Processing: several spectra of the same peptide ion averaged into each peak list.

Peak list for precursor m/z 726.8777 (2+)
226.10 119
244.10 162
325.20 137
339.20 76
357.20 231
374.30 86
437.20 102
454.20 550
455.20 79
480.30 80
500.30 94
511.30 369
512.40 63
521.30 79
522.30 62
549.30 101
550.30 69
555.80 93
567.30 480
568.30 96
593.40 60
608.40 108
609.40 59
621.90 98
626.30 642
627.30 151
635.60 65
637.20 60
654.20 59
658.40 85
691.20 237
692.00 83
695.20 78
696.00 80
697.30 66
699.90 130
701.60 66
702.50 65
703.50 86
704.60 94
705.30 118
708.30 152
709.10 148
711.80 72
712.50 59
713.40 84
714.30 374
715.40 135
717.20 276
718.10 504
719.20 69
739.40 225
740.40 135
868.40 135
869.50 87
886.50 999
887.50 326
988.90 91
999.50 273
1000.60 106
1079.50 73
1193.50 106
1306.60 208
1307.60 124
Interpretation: Q(pyro)VNELFIDHNIK (very strong, 99%)
PTMs: cyclisation to pyroglutamate on Q1
Chemical formula: C66H101N17O20
Theoretical neutral mass: 1451.7409 Da
Share of listed intensity explained: 69%
Bonds covered: 10 of 11
Order not fixed by the main ion series: Q1-V2
Marked peaks: {"374.30": "y3", "511.30": "y4", "626.30": "y5", "739.40": "y6", "886.50": "y7", "999.50": "y8", "500.30": "y8²⁺", "621.90": "y10²⁺", "325.20": "b3", "454.20": "b4", "567.30": "b5", "714.30": "b6", "1079.50": "b9", "1193.50": "b10", "1306.60": "b11", "357.20": "y3-NH3", "608.40": "y5-H2O", "555.80": "y9-H2O²⁺", "437.20": "b4-NH3", "549.30": "b5-H2O", "697.30": "b6-NH3", "718.10": "p-H2O²⁺", "455.20": "b4 iso1", "512.40": "y4 iso1", "568.30": "b5 iso1", "627.30": "y5 iso1", "715.40": "b6 iso1", "740.40": "y6 iso1", "887.50": "y7 iso1", "1000.60": "y8 iso1", "1307.60": "b11 iso1"}

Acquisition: Sample origin: Schizosaccharomyces pombe. These are CID spectra. Fragments were measured at unit resolution, so match them within 0.5 m/z.